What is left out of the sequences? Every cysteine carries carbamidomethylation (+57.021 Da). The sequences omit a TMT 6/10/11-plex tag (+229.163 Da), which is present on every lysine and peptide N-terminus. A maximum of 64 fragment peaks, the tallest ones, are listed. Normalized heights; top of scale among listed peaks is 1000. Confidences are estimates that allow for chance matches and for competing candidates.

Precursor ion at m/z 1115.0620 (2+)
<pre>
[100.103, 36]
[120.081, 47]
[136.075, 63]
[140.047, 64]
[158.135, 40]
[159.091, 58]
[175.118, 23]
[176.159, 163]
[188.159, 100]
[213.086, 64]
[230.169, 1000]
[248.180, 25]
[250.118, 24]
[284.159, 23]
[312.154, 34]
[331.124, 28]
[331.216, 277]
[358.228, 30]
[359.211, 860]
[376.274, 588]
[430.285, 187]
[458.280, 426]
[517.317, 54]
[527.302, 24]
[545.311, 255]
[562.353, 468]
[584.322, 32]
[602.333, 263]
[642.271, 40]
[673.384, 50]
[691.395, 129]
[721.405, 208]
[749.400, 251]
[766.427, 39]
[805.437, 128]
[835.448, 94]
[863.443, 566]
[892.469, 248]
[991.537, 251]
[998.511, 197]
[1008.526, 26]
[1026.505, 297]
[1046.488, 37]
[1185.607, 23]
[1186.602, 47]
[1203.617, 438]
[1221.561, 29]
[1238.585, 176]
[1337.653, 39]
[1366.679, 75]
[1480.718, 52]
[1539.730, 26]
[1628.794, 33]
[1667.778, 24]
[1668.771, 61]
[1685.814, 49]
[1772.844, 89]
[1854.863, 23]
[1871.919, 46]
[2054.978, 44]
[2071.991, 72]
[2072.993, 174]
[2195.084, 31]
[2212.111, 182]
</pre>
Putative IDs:
* EVSGFNYPDVSNEWK, probability 99%
Chemical formula: C96[13C]8H151N21[15N]2O31
Bonds covered: 13 of 14
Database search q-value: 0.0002
Protein's organism: Nematostella vectensis
Residues whose order the peaks leave open: P8-D9
Peak identities:
120.081  immonium F
136.075  immonium Y
159.091  immonium W
213.086  internal PD
230.169  cleaved tag
312.154  internal PDV
331.124  internal SNE
331.216  a1+
359.211  b1+
376.274  y1+
430.285  a2+
458.280  b2+
517.317  a3+
527.302  b3-H2O+
545.311  b3+
562.353  y2+
584.322  b4-H2O+
602.333  b4+
642.271  internal PDVSNE
673.384  y3-H2O+
691.395  y3+
721.405  a5+
749.400  b5+
805.437  y4+
835.448  a6+
863.443  b6+
892.469  y5+
991.537  y6+
998.511  a7+
1026.505  b7+
1185.607  y8-H2O+
1203.617  y8+
1221.561  b9-NH3+
1238.585  b9+
1337.653  b10+
1366.679  y9+
1480.718  y10+
1667.778  b13+

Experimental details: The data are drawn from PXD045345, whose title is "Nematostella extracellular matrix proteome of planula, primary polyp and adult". Taxon: Nematostella vectensis. Experimental condition: material: decellularized mesoglea (extracellular matrix). The digestion used trypsin. Data acquired on Q Exactive.